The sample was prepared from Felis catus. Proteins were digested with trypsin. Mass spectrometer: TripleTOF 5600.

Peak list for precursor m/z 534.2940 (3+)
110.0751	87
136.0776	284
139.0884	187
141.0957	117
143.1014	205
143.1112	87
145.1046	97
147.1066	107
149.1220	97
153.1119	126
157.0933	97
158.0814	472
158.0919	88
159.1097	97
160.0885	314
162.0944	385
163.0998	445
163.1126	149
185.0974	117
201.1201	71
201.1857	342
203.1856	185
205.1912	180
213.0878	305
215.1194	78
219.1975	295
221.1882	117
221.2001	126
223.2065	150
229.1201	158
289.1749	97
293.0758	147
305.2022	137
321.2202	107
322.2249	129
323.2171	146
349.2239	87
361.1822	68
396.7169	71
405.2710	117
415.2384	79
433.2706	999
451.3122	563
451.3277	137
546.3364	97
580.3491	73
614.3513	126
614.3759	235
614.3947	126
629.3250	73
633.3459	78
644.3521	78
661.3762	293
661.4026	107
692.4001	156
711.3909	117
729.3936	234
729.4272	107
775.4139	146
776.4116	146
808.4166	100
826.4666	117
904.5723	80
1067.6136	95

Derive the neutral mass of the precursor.
Subtract 1.00728 from the m/z and multiply the result by 3: 1599.860 Da.

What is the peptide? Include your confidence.
- (+304.21)-QIDNPDYK(+304.21) | confident, 99%

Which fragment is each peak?
136.0776 Y immonium, 405.2710 a1, 433.2706 b1, 451.3122 y1, 614.3759 y2, 644.3521 b3-NH3, 661.3762 b3, 711.3909 y3-H2O, 729.3936 y3, 775.4139 b4, 776.4116 b4 13C, 826.4666 y4

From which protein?
Calreticulin (CALR, A0ABI8ARZ6), residues 279 to 286.

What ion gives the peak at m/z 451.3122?
m/z 451.3122: y1, the last residue (K), charge 1+.

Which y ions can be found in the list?
y1, y2, y3 and y4.